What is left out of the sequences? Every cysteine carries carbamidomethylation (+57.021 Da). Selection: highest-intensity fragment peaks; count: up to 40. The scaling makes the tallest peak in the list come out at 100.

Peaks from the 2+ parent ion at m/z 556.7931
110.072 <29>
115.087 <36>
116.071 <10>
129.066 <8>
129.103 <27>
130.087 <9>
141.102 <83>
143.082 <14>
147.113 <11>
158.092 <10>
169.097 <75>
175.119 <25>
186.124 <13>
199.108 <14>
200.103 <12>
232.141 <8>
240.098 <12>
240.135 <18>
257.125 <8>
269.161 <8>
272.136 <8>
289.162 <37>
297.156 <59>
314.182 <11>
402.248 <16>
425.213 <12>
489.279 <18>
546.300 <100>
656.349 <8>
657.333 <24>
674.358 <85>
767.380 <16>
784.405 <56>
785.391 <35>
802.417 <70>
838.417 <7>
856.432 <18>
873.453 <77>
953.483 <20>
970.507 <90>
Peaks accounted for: {"y6": 546.300, "y10": 970.507, "y7": 674.358, "internal AP-CO": 141.102, "y9": 873.453, "internal AP": 169.097, "y8": 802.417, "internal PAQ": 297.156, "y8-H2O": 784.405, "y3": 289.162, "a2": 115.087, "y8-NH3": 785.391, "y1": 175.119, "y7-NH3": 657.333, "y10-NH3": 953.483, "b3": 240.135, "y9-NH3": 856.432, "y5": 489.279, "y4": 402.248, "b2": 143.082, "internal AQ": 200.103, "internal PAQQ": 425.213, "y1-NH3": 158.092, "internal QQ": 257.125, "y2": 232.141, "y7-H2O": 656.349, "y3-NH3": 272.136}
Suggested sequence: AAPAQQGSLGGR
Est. probability: 99%
PTMs: none
Chemical formula: C45H77N17O16
Calculated monoisotopic mass: 1111.5734 Da
Error: -1.6 ppm
Matched intensity: 85%
Backbone bonds with an ion: 10 of 11
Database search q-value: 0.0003

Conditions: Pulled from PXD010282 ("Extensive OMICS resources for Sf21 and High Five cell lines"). The study covers Spodoptera frugiperda and Trichoplusia ni. The peptides come from proteins digested with trypsin. The peak lists were processed by MaxQuant, which moves fragments of known charge to their 1+ m/z.